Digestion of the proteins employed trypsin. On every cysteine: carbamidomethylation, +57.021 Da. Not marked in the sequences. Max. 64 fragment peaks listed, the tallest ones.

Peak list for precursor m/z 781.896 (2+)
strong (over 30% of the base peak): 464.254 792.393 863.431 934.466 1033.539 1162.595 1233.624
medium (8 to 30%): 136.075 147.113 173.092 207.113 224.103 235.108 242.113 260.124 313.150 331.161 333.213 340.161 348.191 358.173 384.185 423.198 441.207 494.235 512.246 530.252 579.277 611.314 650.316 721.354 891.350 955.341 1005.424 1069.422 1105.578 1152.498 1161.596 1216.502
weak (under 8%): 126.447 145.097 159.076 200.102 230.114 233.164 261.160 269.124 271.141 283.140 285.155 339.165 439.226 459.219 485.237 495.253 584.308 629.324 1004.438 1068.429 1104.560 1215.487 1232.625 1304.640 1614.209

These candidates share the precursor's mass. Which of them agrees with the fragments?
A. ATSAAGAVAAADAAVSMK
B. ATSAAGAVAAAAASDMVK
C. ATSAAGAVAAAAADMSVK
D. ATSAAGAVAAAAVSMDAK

Choice C (ATSAAGAVAAAAADMSVK).

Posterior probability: 0.99
Annotation:
ion	m/z
a2	145.10
y1	147.11
int. SA	159.08
b2	173.09
int. AAG	200.10
int. SAA	230.11
b3-H2O	242.11
b3	260.12
int. AAGA	271.14
int. AAAA	285.16
b4-H2O	313.15
b4	331.16
y3	333.21
b5-H2O	384.19
b6-H2O	441.21
b6	459.22
y4	464.25
b7-H2O	512.25
b7	530.25
y5	579.28
b8-H2O	611.31
b8	629.32
y6	650.32
y7	721.35
y8	792.39
y9	863.43
y10	934.47
y11	1033.54
y12	1104.56
y13	1161.60
y14	1232.63